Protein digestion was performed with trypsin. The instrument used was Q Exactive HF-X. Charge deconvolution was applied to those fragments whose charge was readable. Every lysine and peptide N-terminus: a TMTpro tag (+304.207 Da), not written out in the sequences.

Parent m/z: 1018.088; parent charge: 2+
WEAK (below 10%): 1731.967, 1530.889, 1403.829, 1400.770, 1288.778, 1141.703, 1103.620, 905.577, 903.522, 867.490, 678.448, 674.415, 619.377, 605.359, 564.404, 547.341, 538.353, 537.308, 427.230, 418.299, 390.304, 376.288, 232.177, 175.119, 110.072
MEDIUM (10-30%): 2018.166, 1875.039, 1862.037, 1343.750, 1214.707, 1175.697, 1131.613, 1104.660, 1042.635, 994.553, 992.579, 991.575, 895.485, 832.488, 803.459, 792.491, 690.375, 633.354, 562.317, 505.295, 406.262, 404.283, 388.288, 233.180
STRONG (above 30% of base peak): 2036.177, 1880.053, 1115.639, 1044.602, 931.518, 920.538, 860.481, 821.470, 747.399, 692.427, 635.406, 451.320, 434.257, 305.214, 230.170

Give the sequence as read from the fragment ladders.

For the precursor at m/z 1018.088 in charge state 2+, the neutral mass is 2034.161 Da.

y ions in order from the C-terminus, measured from water plus a proton (19.018):
y1 451.320: +432.302 = K(+304.21)
y2 538.353: +87.033 = S
y3 635.406: +97.053 = P
y4 692.427: +57.021 = G
y5 821.470: +129.043 = E
y6 920.538: +99.068 = V
y7 991.575: +71.037 = A
y8 1104.660: +113.085 = L/I
y9 1175.697: +71.037 = A
y10 1288.778: +113.081 = L/I
y? 1530.889: +242.111 = a gap consistent with E + L/I, or N + Q
The gap from the last y ion to the whole peptide (MH+) is 504.28, which corresponds to a gap consistent with A + E, or C + P, after taking off the terminal +304.21

For the b series, read from the N-terminus and start from a proton (1.007):
b1 434.257: +433.250 = E with the terminal +304.21
b2 505.295: +71.038 = A
b3 562.317: +57.022 = G
b4 633.354: +71.037 = A
b5 690.375: +57.021 = G
b6 747.399: +57.024 = G
b7 860.481: +113.082 = L/I
b8 931.518: +71.037 = A
b9 1044.602: +113.084 = L/I
b10 1115.639: +71.037 = A
b11 1214.707: +99.068 = V
b12 1343.750: +129.043 = E
b13 1400.770: +57.020 = G
Interval from the last b ion to the full peptide (MH+ less H2O): 616.39 = an unread stretch

Sequence matched: EAGAGGLAIAVEGPSK (theoretical mass 2034.161 Da). The steps do not tell L from I, so the letters chosen there are not shown by the ladders.

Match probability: 99%
Peak labels:
305.214  whole tag
406.262  a1+
434.257  b1+
451.320  y1+
505.295  b2+
538.353  y2+
562.317  b3+
605.359  a4+
633.354  b4+
635.406  y3+
674.415  y4-H2O+
690.375  b5+
692.427  y4+
747.399  b6+
803.459  y5-H2O+
821.470  y5+
832.488  a7+
860.481  b7+
903.522  a8+
920.538  y6+
931.518  b8+
991.575  y7+
1044.602  b9+
1104.660  y8+
1115.639  b10+
1175.697  y9+
1214.707  b11+
1288.778  y10+
1343.750  b12+
1400.770  b13+
1530.889  y14+